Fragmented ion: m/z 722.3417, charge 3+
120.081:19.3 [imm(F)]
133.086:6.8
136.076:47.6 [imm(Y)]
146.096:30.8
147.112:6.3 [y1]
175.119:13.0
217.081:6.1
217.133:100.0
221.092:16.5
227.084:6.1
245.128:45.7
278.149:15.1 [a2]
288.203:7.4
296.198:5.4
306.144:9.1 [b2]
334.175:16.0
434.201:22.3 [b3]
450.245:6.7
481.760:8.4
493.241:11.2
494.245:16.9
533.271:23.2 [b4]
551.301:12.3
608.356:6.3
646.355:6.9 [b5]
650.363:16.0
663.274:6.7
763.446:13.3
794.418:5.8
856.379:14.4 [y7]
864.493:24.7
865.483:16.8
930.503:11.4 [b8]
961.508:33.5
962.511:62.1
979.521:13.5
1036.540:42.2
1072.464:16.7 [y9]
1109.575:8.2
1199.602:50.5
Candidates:
1. [Carbamidomethyl]-TFQVLGNLYSEGDC[Carbamidomethyl]TYLK | 35%
Neutral mass: 2164.003 Da

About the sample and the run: Organism of origin: Homo sapiens. Sample conditions: strain: Flp-In 293 T-REx; material: cells; genotype: BirA*-GR3KR SUMOylation-deficient glucocorticoid receptor (K277,293,703R), tetracycline-inducible; treatment: vehicle (ethanol); time: 6 h; extract: Strep-Tactin biotin pull-down. The protease here was trypsin. Spectra from LTQ Orbitrap Elite, fragmentation method HCD.